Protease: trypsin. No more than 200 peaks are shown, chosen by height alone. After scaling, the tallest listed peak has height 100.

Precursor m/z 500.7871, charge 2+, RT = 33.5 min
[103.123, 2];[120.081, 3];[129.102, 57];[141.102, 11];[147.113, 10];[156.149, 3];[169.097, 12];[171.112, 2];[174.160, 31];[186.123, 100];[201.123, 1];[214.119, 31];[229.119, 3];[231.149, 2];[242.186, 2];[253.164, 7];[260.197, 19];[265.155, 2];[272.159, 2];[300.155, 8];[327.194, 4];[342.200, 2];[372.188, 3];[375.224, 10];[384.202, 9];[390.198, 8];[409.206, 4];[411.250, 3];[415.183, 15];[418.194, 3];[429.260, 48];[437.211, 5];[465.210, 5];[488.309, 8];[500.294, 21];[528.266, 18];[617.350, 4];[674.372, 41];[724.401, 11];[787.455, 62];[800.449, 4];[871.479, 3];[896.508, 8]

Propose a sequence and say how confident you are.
{"NVIGEIDIK": "99%"}

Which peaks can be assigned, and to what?
| m/z | ion |
|---|---|
| 147.113 | y1 +K |
| 260.197 | y2 +I |
| 375.224 | y3 +D |
| 488.309 | y4 +I |
| 617.350 | y5 +E |
| 674.372 | y6 +G |
| 787.455 | y7 +I |
| 214.119 | b2 +NV |
| 129.102 | y1-H2O |
| 242.186 | y2-H2O |
| 186.123 | a2 |
| 171.112 | int IG |
| 201.123 | int ID-CO |
| 229.119 | int ID |
| 300.155 | int IGE |
| 342.200 | int IDI |
| 415.183 | int GEID |